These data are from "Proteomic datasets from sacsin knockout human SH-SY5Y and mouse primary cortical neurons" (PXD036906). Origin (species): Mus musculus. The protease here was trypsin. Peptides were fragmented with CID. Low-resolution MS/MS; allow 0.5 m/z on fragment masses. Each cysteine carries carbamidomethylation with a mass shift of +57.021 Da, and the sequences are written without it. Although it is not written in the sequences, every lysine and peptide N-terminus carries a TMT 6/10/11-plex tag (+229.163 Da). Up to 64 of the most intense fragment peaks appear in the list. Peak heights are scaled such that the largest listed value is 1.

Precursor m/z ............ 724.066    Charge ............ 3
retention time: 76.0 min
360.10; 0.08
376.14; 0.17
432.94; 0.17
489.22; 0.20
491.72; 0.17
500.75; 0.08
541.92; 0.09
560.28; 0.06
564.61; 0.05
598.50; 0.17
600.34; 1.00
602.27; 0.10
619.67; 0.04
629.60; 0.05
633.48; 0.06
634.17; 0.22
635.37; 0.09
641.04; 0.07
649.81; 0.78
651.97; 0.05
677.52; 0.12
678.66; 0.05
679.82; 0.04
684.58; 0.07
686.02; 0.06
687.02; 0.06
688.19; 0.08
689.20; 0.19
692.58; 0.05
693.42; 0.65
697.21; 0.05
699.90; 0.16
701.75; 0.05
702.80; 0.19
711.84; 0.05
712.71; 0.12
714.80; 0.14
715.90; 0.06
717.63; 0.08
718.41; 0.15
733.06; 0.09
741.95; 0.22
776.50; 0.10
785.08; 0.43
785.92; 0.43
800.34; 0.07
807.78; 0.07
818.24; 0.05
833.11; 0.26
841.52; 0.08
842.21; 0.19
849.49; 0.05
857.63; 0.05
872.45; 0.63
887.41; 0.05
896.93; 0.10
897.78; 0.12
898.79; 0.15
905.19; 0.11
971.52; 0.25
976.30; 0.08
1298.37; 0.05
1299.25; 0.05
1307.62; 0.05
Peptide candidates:
#1 SMPAGLTLQAVSPQSLQGR, 90%
Bond coverage: 8 of 18 | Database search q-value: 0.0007 | Source protein: Pleckstrin homology domain containing, family A member 5 (Plekha5, E9Q6H8) | Residues: 602-620 | Organism: Mus musculus | Precursor neutral mass: 2169.176 Da
Fragment matches: 360.10 [y3], 560.28 [y5], 600.34 [b10(2+)], 633.48 [y12-H2O(2+)], 641.04 [b11-H2O(2+)], 649.81 [b11(2+)], 688.19 [y6], 718.41 [precursor-H2O(3+)], 733.06 [b13-H2O(2+)], 741.95 [b13(2+)], 785.08 [y7], 849.49 [b15(2+)], 872.45 [y8], 887.41 [b7], 896.93 [b16-H2O(2+)], 971.52 [y9]